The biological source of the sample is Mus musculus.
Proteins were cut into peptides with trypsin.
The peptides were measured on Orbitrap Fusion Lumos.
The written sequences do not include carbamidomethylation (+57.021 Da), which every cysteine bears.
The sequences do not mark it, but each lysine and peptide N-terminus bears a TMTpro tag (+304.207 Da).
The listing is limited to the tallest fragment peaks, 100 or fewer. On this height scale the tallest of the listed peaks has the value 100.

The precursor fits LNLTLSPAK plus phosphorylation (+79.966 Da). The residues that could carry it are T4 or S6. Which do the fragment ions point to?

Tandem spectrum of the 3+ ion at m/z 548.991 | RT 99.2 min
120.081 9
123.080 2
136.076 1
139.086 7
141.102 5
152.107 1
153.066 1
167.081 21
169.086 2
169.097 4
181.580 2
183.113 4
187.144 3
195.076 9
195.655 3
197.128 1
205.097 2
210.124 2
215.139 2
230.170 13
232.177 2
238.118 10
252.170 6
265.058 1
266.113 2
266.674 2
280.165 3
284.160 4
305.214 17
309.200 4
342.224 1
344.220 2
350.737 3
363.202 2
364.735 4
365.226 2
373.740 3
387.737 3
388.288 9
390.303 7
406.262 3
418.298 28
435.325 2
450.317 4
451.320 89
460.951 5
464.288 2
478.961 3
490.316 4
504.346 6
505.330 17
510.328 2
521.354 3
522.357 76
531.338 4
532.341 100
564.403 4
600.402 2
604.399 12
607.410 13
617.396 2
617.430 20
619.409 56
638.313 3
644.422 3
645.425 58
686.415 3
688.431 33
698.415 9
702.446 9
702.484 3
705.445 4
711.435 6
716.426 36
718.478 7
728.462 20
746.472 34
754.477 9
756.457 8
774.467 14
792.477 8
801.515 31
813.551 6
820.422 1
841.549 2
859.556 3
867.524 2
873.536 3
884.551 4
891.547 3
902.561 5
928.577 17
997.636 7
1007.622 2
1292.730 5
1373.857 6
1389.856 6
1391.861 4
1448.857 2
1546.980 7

The fragment evidence, b4 at 746.472 and b5 at 859.556, agrees with S6 but not with T4. The site is S6: LNLTLS(ph)PAK.

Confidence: very high, 99%
Fragment annotation: 141.102: internal PA-CO, 169.097: internal PA, 187.144: internal LT-CO, 197.128: internal LT-H2O, 215.139: internal LT, 265.058: internal S(ph)P, 305.214: whole tag, 390.303: a1, 418.298: b1, 451.320: y1, 504.346: a2, 505.330: y2-NH3, 522.357: y2, 532.341: b2, 617.430: a3, 619.409: y3, 645.425: b3, 688.431: y4-H3PO4, 718.478: a4, 728.462: b4-H2O, 746.472: b4, 801.515: y5-H3PO4, 841.549: b5-H2O, 859.556: b5, 902.561: y6-H3PO4, 928.577: b6-H3PO4